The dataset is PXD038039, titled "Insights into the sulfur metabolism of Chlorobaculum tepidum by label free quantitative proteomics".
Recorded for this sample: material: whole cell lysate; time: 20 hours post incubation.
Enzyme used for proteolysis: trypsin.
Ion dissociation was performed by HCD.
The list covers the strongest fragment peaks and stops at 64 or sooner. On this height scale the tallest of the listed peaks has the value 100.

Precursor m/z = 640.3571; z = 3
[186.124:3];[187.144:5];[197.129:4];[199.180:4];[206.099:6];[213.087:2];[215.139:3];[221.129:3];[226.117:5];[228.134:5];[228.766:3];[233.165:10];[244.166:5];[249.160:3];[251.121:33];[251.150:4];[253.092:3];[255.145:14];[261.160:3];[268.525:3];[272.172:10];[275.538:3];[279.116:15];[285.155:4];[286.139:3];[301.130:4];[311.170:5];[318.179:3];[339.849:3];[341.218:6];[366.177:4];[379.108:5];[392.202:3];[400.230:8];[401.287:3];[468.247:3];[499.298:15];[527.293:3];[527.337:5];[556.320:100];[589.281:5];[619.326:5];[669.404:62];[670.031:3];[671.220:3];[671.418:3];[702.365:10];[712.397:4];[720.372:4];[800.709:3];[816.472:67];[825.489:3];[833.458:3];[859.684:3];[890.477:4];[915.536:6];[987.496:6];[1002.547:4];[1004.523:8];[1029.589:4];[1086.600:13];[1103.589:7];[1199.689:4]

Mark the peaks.
187.144 internal LT-CO, 197.129 internal LT-H2O, 215.139 internal LT, 226.117 internal QP, 228.134 internal VQ, 233.165 internal FL-CO, 251.121 a2, 255.145 y2-NH3, 261.160 internal FL, 272.172 y2, 279.116 b2, 285.155 internal LGN, 318.179 internal FLG, 341.218 internal LGGL, 392.202 b3, 400.230 y3, 499.298 y4, 556.320 y5, 619.326 b6, 669.404 y6, 702.365 b7-H2O, 720.372 b7, 816.472 y7, 833.458 b8, 890.477 b9, 915.536 y8, 987.496 b10-NH3, 1004.523 b10, 1029.589 y9, 1086.600 y10, 1103.589 b11, 1199.689 y11

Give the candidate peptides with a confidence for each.
1) MFLGGLTLGNVFIGVQPR [99%]